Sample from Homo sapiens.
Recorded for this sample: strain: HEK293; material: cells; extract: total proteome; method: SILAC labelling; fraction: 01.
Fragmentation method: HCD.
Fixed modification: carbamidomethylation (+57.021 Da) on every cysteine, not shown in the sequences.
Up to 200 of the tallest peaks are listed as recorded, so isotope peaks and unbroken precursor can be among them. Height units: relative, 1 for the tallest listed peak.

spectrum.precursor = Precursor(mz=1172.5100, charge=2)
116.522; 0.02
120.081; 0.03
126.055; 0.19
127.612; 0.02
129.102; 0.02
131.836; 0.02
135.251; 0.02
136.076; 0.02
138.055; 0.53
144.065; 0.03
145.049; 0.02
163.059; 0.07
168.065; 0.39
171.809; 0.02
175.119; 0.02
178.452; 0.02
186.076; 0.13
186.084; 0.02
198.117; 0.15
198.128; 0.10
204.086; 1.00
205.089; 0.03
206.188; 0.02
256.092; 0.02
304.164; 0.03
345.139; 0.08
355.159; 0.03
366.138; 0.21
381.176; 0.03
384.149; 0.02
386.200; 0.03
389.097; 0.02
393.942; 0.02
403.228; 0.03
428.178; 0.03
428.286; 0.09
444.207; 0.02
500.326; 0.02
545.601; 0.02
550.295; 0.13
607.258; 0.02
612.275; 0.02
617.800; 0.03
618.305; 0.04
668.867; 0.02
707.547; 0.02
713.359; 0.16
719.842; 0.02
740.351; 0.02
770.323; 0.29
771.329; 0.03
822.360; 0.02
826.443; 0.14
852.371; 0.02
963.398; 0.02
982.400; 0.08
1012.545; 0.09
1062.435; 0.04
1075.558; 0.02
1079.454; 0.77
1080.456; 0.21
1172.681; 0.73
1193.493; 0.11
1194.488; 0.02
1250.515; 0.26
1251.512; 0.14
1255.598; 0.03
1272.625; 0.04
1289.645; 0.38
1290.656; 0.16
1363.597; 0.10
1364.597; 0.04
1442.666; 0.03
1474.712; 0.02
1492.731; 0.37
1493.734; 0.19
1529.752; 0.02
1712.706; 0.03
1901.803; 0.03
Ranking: {"VDSAATSGYEIGNPPDYRGQSC": 0.90}
PTMs: only the fixed ones; Molecular formula: C97H146N28O38S; Protein match: Low molecular weight phosphotyrosine protein phosphatase (ACP1, P24666); Observed mass: 2343.005 Da
Peak identities:
y9	1079.454
y6	770.323
y11	1250.515
y9+i	1080.456
y11+i	1251.512
y10	1193.493
y12	1363.597
internal-DSAA	345.139
y8	982.400
y9-NH3	1062.435
y12+i	1364.597
y6+i	771.329
b4-H2O	355.159
y10+i	1194.488
y5	607.258
imm. Y	136.076
b10-H2O	963.398
b5	444.207
b9	852.371